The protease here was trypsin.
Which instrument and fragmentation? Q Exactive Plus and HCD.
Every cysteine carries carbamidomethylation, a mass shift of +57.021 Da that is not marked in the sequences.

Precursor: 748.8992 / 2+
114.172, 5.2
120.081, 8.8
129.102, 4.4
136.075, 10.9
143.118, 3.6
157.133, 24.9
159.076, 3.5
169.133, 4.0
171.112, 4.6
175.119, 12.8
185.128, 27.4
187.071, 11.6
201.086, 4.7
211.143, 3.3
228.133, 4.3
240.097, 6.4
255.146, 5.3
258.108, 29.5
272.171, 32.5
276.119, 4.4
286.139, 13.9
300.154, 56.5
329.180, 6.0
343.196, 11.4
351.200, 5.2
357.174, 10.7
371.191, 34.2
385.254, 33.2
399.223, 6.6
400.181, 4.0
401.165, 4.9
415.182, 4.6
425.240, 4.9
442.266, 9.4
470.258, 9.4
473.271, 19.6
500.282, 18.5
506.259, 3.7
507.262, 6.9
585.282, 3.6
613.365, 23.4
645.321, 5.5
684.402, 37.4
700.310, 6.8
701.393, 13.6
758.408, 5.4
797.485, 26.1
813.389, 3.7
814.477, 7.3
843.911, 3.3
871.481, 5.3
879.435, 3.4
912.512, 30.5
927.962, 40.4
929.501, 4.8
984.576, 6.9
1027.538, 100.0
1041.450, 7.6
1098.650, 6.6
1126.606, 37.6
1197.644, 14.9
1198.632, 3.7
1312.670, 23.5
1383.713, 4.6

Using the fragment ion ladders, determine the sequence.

A neutral mass of 1495.784 Da follows from the precursor at m/z 748.8992 with charge 2+.

The y ions, taken from the C-terminus, build up from water plus a proton (19.018):
y1 175.119: +156.101 = R
y2 272.171: +97.052 = P
y3 385.254: +113.083 = L/I
y4 500.282: +115.028 = D
y5 613.365: +113.083 = L/I
y6 684.402: +71.037 = A
y7 797.485: +113.083 = L/I
y8 912.512: +115.027 = D
y9 1027.538: +115.026 = D
y10 1126.606: +99.068 = V
y11 1197.644: +71.038 = A
y12 1312.670: +115.026 = D
y13 1383.713: +71.043 = A
Spacing between the final y ion and MH+: 113.08 = L/I

b series (read from the N-terminus; start 1.007, a proton):
b2 185.128: +184.121 = perhaps A + L/I (order unknown)
b3 300.154: +115.026 = D
b4 371.191: +71.037 = A
b5 470.258: +99.067 = V
b6 585.282: +115.024 = D
b7 700.310: +115.028 = D
b8 813.389: +113.079 = L/I

The matched sequence, LADAVDDLALDIPR, has a theoretical mass of 1495.788 Da. The ladders do not distinguish L from I.

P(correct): 0.99
Peaks accounted for:
143.118,int AV-CO
157.133,a2
159.076,int AD-CO
171.112,int AV
175.119,y1
185.128,b2
187.071,int AD
211.143,int IP
255.146,y2-NH3
258.108,int ADA
272.171,y2
286.139,int DAV
300.154,b3
343.196,a4
357.174,int ADAV
371.191,b4
385.254,y3
401.165,int DAVD
415.182,int DDLA
442.266,a5
470.258,b5
500.282,y4
585.282,b6
613.365,y5
684.402,y6
700.310,b7
797.485,y7
813.389,b8
912.512,y8
1027.538,y9
1126.606,y10
1197.644,y11
1312.670,y12
1383.713,y13